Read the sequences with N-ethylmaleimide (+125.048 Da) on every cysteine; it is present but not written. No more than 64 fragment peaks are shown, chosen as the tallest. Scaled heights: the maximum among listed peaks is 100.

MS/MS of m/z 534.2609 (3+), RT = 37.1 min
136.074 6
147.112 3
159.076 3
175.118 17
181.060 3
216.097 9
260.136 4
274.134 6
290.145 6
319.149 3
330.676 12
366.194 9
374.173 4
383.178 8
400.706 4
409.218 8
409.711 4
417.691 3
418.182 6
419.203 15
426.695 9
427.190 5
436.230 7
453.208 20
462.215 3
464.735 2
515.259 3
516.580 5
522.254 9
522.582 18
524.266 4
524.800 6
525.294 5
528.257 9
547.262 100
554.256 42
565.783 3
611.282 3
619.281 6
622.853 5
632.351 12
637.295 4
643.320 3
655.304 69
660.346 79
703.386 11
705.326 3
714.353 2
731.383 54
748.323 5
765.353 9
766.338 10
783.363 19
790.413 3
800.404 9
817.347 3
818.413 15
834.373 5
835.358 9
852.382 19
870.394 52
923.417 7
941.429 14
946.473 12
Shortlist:
* RFDQLASQTTYDR - 99%
Monoisotopic mass: 1599.7641 Da | Share of listed intensity explained: 85% | Cleavages seen: 10 of 12 | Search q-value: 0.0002 | Observed mass: 1599.761 Da | Residues the ladder does not order: R1-D3
Peak identities: {"b4": 547.26, "b5": 660.35, "y5": 655.30, "b6": 731.38, "y7": 870.39, "y4": 554.26, "y3": 453.21, "y6": 783.36, "y7-H2O": 852.38, "y1": 175.12, "b3": 419.20, "b7": 818.41, "y8": 941.43, "b8": 946.47, "a5": 632.35, "b5++": 330.68, "a6": 703.39, "y6-NH3": 766.34, "parent-H2O+++": 528.26, "SQ internal": 216.10, "b7-H2O": 800.40, "y7-H2O++": 426.70, "y6-H2O": 765.35, "b6++": 366.19, "y6-H2O++": 383.18, "y8-H2O": 923.42, "b4++": 274.13, "y2": 290.15, "Imm-Y": 136.07, "y7-NH3++": 427.19, "b7++": 409.71, "b9++": 524.27, "b7-H2O++": 400.71, "y5-H2O": 637.30, "b9-H2O++": 515.26, "y8-H2O++": 462.22, "b5-NH3": 643.32, "AS internal": 159.08, "b10-H2O++": 565.78, "b12-NH3++": 705.33, "y5-H2O++": 319.15, "b8-H2O++": 464.74, "b6-NH3": 714.35}

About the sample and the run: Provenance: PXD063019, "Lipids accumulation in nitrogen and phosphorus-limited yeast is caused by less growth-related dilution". The study's record names Yarrowia lipolytica and Rhodotorula toruloides. Recorded for this sample: strain: IFO0880; material: cells; method: label-free data-dependent acquisition, Orbitrap Fusion Lumos. Protein digestion was performed with trypsin. Note that fragmentation was by HCD.